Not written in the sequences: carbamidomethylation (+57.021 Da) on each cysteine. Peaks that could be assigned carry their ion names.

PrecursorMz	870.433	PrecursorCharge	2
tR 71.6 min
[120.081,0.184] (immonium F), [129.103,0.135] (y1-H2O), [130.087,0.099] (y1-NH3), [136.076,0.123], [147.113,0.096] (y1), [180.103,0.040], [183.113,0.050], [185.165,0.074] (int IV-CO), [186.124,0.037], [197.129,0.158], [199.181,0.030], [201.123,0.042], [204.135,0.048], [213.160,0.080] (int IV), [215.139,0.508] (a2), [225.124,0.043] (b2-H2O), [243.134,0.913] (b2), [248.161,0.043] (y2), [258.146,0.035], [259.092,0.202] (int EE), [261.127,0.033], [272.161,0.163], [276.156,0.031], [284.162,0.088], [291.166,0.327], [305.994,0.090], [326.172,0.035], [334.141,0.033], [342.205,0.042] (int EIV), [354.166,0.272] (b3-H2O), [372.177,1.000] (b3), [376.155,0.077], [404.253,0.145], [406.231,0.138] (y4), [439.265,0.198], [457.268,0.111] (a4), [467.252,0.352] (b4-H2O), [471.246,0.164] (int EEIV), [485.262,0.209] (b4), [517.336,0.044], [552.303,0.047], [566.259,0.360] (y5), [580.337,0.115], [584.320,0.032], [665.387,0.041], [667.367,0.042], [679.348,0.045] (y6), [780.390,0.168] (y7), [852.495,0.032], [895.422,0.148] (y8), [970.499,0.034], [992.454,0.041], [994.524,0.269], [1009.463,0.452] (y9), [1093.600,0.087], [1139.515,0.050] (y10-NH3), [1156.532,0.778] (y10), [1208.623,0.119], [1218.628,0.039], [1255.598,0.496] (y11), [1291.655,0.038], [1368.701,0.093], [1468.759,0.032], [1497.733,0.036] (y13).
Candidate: LEEIVFNDTICSATK, secure, 99%
Modifications: only the fixed ones; Protein: 4-hydroxy-3-methylbut-2-enyl diphosphate reductase (ispH, Q187C6); Stretches of unproven order: L1-E2, S12-A13
Likely interfering peptide: SAILM[+15.9949]DVGSGQILYEK, charge 2, m/z 870.44; its peaks: b3 272.161, y2 276.156, y4 552.303, y5 665.387, y9 994.524, y11 1208.623

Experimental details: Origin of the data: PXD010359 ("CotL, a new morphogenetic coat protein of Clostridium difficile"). In terms of species, the sample is from Clostridioides difficile 630. The peptides result from digestion with trypsin. These are HCD spectra acquired on Q Exactive HF.